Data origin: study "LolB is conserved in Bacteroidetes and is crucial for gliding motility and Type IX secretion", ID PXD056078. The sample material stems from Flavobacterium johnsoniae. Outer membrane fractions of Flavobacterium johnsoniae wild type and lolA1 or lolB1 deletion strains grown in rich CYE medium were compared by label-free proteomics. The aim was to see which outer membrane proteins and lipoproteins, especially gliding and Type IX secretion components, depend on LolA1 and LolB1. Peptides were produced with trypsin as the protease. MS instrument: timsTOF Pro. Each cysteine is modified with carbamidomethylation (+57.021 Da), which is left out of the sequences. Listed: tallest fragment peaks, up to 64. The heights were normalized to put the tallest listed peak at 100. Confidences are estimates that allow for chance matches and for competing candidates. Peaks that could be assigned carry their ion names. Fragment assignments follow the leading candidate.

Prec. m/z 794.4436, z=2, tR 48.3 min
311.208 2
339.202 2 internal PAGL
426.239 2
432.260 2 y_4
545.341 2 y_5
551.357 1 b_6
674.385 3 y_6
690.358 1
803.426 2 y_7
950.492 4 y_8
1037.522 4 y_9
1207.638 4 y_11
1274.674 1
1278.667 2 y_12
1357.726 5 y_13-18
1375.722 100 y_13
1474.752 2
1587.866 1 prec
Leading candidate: LVPAGLSFEEISIGR, probability 99%
PTMs: none
Chemical formula: C72H118N18O22
Precursor error: +3.7 ppm
Share of listed intensity explained: 94%
Bonds covered: 9 of 14
Stretches of unproven order: L1-V2, G5-L6, S12-R15